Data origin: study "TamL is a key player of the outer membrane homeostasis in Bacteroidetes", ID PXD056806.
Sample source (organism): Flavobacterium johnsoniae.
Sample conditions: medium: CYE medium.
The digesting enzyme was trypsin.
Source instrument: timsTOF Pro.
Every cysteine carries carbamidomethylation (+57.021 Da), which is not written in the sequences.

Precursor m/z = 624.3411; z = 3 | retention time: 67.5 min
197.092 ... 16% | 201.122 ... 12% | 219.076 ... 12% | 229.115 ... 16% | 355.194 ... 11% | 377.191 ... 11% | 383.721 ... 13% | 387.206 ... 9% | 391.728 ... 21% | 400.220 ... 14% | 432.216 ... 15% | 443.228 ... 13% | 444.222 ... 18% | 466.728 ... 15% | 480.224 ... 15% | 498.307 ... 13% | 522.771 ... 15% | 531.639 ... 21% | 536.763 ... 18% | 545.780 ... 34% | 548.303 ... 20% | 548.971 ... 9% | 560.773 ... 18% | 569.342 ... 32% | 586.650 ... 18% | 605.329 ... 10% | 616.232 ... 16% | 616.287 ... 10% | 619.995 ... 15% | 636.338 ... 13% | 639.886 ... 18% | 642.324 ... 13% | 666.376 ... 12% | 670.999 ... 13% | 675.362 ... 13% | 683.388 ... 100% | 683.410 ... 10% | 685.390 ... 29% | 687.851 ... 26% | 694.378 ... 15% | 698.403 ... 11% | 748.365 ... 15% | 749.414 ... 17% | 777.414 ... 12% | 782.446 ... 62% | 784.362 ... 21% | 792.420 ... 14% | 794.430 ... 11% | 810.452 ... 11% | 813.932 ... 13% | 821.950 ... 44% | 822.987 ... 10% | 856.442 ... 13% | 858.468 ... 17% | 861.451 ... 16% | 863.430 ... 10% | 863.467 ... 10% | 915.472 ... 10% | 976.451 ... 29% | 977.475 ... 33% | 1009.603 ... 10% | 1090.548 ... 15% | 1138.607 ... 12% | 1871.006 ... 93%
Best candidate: DLFTKQENLVNAITHK
Match probability: 99%
Formula: C83H135N23O26
Error: +3.5 ppm
Share of listed intensity explained: 40%
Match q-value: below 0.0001
Observed mass: 1870.001 Da
Stretches of unproven order: D1-L2, F3-K5, E7-L9, I13-T14, H15-K16
Fragment ions:
197.092 ... 16% <unassigned> | 201.122 ... 12% <a2> | 219.076 ... 12% <unassigned> | 229.115 ... 16% <b2> | 355.194 ... 11% <unassigned> | 377.191 ... 11% <unassigned> | 383.721 ... 13% <unassigned> | 387.206 ... 9% <unassigned> | 391.728 ... 21% <y7++> | 400.220 ... 14% <NAIT internal> | 432.216 ... 15% <unassigned> | 443.228 ... 13% <unassigned> | 444.222 ... 18% <unassigned> | 466.728 ... 15% <unassigned> | 480.224 ... 15% <b8-NH3++> | 498.307 ... 13% <y4> | 522.771 ... 15% <unassigned> | 531.639 ... 21% <unassigned> | 536.763 ... 18% <b9-NH3++> | 545.780 ... 34% <unassigned> | 548.303 ... 20% <y14+++> | 548.971 ... 9% <unassigned> | 560.773 ... 18% <unassigned> | 569.342 ... 32% <y5> | 586.650 ... 18% <unassigned> | 605.329 ... 10% <b5> | 616.232 ... 16% <unassigned> | 616.287 ... 10% <unassigned> | 619.995 ... 15% <unassigned> | 636.338 ... 13% <unassigned> | 639.886 ... 18% <unassigned> | 642.324 ... 13% <unassigned> | 666.376 ... 12% <unassigned> | 670.999 ... 13% <unassigned> | 675.362 ... 13% <unassigned> | 683.388 ... 100% <y6> | 683.410 ... 10% <unassigned> | 685.390 ... 29% <unassigned> | 687.851 ... 26% <unassigned> | 694.378 ... 15% <unassigned> | 698.403 ... 11% <unassigned> | 748.365 ... 15% <unassigned> | 749.414 ... 17% <unassigned> | 777.414 ... 12% <unassigned> | 782.446 ... 62% <y7> | 784.362 ... 21% <unassigned> | 792.420 ... 14% <unassigned> | 794.430 ... 11% <b14++> | 810.452 ... 11% <unassigned> | 813.932 ... 13% <unassigned> | 821.950 ... 44% <y14++> | 822.987 ... 10% <unassigned> | 856.442 ... 13% <unassigned> | 858.468 ... 17% <unassigned> | 861.451 ... 16% <unassigned> | 863.430 ... 10% <unassigned> | 863.467 ... 10% <unassigned> | 915.472 ... 10% <unassigned> | 976.451 ... 29% <unassigned> | 977.475 ... 33% <unassigned> | 1009.603 ... 10% <unassigned> | 1090.548 ... 15% <unassigned> | 1138.607 ... 12% <y10> | 1871.006 ... 93% <precursor>